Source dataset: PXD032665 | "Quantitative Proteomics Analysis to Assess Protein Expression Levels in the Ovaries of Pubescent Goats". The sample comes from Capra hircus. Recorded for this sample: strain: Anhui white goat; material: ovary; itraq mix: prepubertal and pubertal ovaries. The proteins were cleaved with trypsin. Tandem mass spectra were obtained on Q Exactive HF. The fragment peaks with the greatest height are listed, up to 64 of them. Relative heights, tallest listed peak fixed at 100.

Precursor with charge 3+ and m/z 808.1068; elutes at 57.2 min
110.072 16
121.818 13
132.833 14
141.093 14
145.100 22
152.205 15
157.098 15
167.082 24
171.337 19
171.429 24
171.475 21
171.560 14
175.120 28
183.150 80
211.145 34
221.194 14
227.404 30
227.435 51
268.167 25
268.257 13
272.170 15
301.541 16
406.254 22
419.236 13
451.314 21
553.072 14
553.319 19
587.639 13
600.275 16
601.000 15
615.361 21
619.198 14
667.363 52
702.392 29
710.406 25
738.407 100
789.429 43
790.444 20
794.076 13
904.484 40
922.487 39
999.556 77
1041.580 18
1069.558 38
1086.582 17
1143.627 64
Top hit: [iTRAQ8plex]-TFGGAPSFPLGSPLSSPVFPR
Reliability: 0.99
Close rivals: none in contention
Formula: C107[13C]7H172N27[15N]O30
Theoretical neutral mass: 2421.2999 Da
Matched intensity: 51%
Backbone bonds with an ion: 15 of 20
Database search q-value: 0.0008
Neutral mass: 2421.299 Da
Order taken from the database: P6-S7, P9-L10, P13-L14, P17-V18
Ions assigned:
110.072 16 unassigned
121.818 13 unassigned
132.833 14 unassigned
141.093 14 unassigned
145.100 22 unassigned
152.205 15 unassigned
157.098 15 unassigned
167.082 24 unassigned
171.337 19 unassigned
171.429 24 unassigned
171.475 21 unassigned
171.560 14 unassigned
175.120 28 y1
183.150 80 unassigned
211.145 34 unassigned
221.194 14 unassigned
227.404 30 unassigned
227.435 51 unassigned
268.167 25 unassigned
268.257 13 unassigned
272.170 15 y2
301.541 16 unassigned
406.254 22 b1
419.236 13 y3
451.314 21 unassigned
553.072 14 unassigned
553.319 19 b2
587.639 13 unassigned
600.275 16 unassigned
601.000 15 unassigned
615.361 21 y5
619.198 14 unassigned
667.363 52 b4
702.392 29 y6
710.406 25 a5
738.407 100 b5
789.429 43 y7
790.444 20 unassigned
794.076 13 unassigned
904.484 40 b7-H2O
922.487 39 b7
999.556 77 y9
1041.580 18 unassigned
1069.558 38 b8
1086.582 17 y10
1143.627 64 y11